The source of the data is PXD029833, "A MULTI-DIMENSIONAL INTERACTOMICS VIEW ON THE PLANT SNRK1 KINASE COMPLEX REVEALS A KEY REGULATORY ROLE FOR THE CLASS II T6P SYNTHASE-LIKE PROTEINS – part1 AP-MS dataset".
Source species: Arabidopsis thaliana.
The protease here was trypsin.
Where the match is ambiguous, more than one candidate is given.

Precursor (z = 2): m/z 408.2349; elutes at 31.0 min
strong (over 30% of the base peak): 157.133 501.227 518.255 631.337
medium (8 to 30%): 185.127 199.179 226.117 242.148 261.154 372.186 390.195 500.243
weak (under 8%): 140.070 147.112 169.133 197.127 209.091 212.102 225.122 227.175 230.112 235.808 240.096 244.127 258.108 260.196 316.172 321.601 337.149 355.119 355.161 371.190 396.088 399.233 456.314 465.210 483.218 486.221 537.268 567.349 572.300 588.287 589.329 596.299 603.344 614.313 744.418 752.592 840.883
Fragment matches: {"y(5)+": 631.337, "a(2)+": 157.133, "y(4)+": 518.255, "y(4)-NH3+": 501.227, "y(2)+": 261.154, "y(3)-H2O+": 372.186, "b(2)+": 185.127, "y(3)+": 390.195, "LQ internal": 242.148, "y(4)-H2O+": 500.243, "LL-CO internal": 199.179, "y(1)+": 147.112, "LQE internal": 371.190, "y(6)+": 744.418, "y(2)-NH3+": 244.127, "y(5)-NH3+": 614.313, "QE-H2O internal": 240.096, "LL internal": 227.175, "QE internal": 258.108, "y(5)++": 316.172, "QE-CO internal": 230.112}
Top hit: ALLQENK (very high, 99%)
Formula: C35H62N10O12; Mass error: +0.5 ppm; Explained intensity: 84%; Bonds covered: 6 of 6; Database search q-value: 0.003; Neutral mass: 814.455 Da